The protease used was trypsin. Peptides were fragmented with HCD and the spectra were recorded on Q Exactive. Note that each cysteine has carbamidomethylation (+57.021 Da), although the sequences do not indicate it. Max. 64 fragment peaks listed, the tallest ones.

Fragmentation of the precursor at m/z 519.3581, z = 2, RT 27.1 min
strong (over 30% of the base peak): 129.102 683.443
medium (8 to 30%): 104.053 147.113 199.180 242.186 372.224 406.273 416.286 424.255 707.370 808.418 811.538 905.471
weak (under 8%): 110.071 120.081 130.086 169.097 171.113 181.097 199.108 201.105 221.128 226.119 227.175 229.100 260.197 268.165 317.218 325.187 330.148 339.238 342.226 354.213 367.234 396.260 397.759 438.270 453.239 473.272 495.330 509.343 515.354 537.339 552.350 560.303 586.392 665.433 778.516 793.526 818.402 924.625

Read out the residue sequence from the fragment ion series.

Precursor neutral mass is 1036.702 Da (m/z 519.3581, charge state 2+).

y series, C-terminal end first, starting from the mass of water plus a proton (19.018):
y1 147.113: +128.095 = K
y2 260.197: +113.084 = L/I
y3 317.218: +57.021 = G
y4 416.286: +99.068 = V
y5 515.354: +99.068 = V
y6 586.392: +71.038 = A
y7 683.443: +97.051 = P
y8 811.538: +128.095 = K
y9 924.625: +113.087 = L/I
From the last y ion up to MH+: 113.08 = L/I

The b ions, taken from the N-terminus, build up from a proton (1.007):
b2 227.175: +226.168 = a mass that would fit L/I + L/I
b? 778.516: +551.341 = an unresolved gap
Spacing between the final b ion and MH+ minus water: 241.18 = a gap that could be K + L/I

The spectrum matches LLKPAVVGIK, whose calculated mass is 1036.701 Da. The masses do not tell L from I, so that choice is not read from the ladders.

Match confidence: 99%
Identified fragments: 129.102 -> y1-H2O, 130.086 -> y1-NH3, 147.113 -> y1, 169.097 -> internal-PA, 171.113 -> internal-AV, 199.180 -> a2, 227.175 -> b2, 242.186 -> y2-H2O, 260.197 -> y2, 268.165 -> internal-PAV, 317.218 -> y3, 339.238 -> internal-LKP, 342.226 -> y7^2+, 367.234 -> internal-PAVV, 396.260 -> internal-KPAV, 397.759 -> y8-NH3^2+, 406.273 -> y8^2+, 416.286 -> y4, 424.255 -> internal-PAVVG, 515.354 -> y5, 537.339 -> internal-PAVVGI, 586.392 -> y6, 683.443 -> y7, 778.516 -> b8, 811.538 -> y8, 924.625 -> y9